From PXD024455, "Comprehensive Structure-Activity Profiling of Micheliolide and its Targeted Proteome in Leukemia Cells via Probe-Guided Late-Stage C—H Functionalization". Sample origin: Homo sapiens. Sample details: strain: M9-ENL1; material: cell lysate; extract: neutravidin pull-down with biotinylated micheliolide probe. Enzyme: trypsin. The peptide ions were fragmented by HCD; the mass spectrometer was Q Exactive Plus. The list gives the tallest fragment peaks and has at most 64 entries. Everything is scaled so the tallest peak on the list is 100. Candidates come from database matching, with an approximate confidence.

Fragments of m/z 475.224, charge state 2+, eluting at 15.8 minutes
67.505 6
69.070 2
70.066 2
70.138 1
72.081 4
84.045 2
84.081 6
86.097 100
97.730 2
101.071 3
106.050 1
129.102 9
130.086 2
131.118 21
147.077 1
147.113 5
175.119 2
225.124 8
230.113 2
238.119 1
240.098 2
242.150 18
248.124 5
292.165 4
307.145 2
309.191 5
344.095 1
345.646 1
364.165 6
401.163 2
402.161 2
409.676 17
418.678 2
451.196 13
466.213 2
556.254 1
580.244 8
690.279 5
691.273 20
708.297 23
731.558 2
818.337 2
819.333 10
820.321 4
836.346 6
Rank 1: IQQESGC[Carbamidomethyl]K
Match probability: 99%
Elemental formula: C37H64N12O15S
Theoretical neutral mass: 948.4335 Da
Share of listed intensity explained: 75%
Bonds covered: 7 of 7
Protein match: Far upstream element-binding protein 1 (FUBP1, Q96AE4)
Order taken from the database: none
What each peak is: 84.045 (Imm-E-18) | 84.081 (Imm-K-17) | 86.097 (Imm-L/I) | 101.071 (Imm-Q) | 129.102 (y1-18) | 130.086 (y1-17) | 147.113 (y1) | 225.124 (b2-17) | 242.150 (b2) | 307.145 (y2) | 345.646 (y6-18^2+) | 364.165 (y3) | 402.161 (internal QESG) | 409.676 (y7-18^2+) | 418.678 (y7^2+) | 451.196 (y4) | 580.244 (y5) | 691.273 (y6-17) | 708.297 (y6) | 819.333 (y7-17)